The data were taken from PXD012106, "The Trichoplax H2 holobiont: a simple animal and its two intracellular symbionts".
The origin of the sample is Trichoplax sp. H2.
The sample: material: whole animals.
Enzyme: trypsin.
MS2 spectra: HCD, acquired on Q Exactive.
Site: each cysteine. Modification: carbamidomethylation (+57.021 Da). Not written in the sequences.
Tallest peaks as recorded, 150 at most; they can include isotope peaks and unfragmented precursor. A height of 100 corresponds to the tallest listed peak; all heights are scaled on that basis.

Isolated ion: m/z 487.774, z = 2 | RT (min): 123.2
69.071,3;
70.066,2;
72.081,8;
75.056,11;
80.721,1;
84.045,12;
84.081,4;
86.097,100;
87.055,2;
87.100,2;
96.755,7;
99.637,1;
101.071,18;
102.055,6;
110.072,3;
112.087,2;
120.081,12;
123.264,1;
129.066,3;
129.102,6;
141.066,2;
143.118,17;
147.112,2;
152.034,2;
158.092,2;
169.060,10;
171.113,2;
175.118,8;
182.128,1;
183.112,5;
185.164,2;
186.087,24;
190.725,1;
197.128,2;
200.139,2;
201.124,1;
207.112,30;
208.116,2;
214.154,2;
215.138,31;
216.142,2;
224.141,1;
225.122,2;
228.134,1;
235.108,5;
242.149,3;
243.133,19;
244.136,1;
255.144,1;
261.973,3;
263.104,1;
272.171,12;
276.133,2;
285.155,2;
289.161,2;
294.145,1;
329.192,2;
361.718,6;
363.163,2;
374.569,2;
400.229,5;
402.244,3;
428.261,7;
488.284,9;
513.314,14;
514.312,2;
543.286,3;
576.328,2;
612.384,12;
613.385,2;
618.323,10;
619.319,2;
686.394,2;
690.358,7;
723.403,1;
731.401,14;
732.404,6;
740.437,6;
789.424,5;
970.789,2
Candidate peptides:
- SFQVIQPR: 99%
Molecular formula: C44H71N13O12
Monoisotopic mass: 973.5345 Da
Bond coverage: 6 of 7
Source protein: 40S ribosomal protein S7 (TRIADDRAFT_63335, B3S2P5)
Order not fixed by the main ion series: S1-F2
Annotated peaks: {"70.07": "P immonium", "72.08": "V immonium", "84.05": "Q-NH3 immonium", "86.10": "L/I immonium", "87.10": "L/I immonium M+1", "101.07": "Q immonium", "112.09": "R-NH3 immonium", "120.08": "F immonium", "158.09": "y1-NH3", "175.12": "y1", "200.14": "int(QV-CO)", "207.11": "a2", "208.12": "a2 M+1", "214.15": "int(IQ-CO)", "228.13": "int(QV)", "235.11": "b2", "242.15": "int(IQ)", "255.14": "y2-NH3", "272.17": "y2", "276.13": "int(FQ)", "363.16": "b3", "400.23": "y3", "488.28": "int(FQVI)", "513.31": "y4", "612.38": "y5", "613.39": "y5 M+1", "723.40": "y6-NH3", "740.44": "y6"}
Probable second peptide in the scan: GQVFDVGPR, charge 2, m/z 487.76; its peaks: b2 186.09, b3 285.16, y3 329.19, y4 428.26, y5 543.29, y6 690.36, y7 789.42